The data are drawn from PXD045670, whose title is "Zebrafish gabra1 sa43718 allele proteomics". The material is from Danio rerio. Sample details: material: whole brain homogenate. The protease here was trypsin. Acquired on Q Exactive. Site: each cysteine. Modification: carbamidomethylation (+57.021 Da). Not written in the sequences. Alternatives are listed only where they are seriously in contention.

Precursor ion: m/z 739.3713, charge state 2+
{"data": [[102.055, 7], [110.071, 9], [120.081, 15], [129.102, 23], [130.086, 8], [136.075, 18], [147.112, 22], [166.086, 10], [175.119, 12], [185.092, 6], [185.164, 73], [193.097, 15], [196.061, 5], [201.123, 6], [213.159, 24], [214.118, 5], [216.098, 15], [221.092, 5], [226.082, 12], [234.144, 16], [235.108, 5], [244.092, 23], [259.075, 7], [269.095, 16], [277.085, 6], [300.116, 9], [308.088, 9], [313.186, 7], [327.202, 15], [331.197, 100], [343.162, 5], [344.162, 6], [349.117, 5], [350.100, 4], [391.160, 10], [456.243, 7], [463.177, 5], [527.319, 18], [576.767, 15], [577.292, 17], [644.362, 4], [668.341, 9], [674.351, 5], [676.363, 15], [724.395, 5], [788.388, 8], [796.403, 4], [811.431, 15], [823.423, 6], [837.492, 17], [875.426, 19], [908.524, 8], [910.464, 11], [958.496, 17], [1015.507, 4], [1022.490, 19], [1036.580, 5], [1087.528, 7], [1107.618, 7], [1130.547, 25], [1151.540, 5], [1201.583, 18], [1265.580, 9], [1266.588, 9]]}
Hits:
1) LVNEFSNM(ox)PVPSK	almost certain
Monoisotopic mass: 1476.7283 Da
Precursor mass error: -0.1 ppm
Bond coverage: 10 of 12
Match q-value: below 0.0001
Observed mass: 1476.728 Da
Order taken from the database: L1-V2, P9-V10
Ion assignments:
| m/z | ion |
|---|---|
| 102.055 | imm(E) |
| 120.081 | imm(F) |
| 129.102 | y1-H2O+ |
| 130.086 | y1-NH3+ |
| 147.112 | y1+ |
| 185.092 | internal PS |
| 185.164 | a2+ |
| 213.159 | b2+ |
| 214.118 | internal VN |
| 216.098 | internal NE-CO |
| 226.082 | internal NE-H2O |
| 234.144 | y2+ |
| 235.108 | internal FS |
| 244.092 | internal NE |
| 313.186 | y3-H2O+ |
| 327.202 | b3+ |
| 331.197 | y3+ |
| 343.162 | internal VNE |
| 344.162 | internal M(ox)PV |
| 349.117 | internal SNM(ox) |
| 391.160 | internal NEF |
| 456.243 | b4+ |
| 527.319 | y5+ |
| 674.351 | y6+ |
| 724.395 | y7-CH4SO+ |
| 788.388 | y7+ |
| 811.431 | y8-CH4SO+ |
| 875.426 | y8+ |
| 958.496 | y9-CH4SO+ |
| 1022.490 | y9+ |
| 1151.540 | y10+ |
| 1201.583 | y11-CH4SO+ |
| 1265.580 | y11+ |
| 1266.588 | y11+ 13C |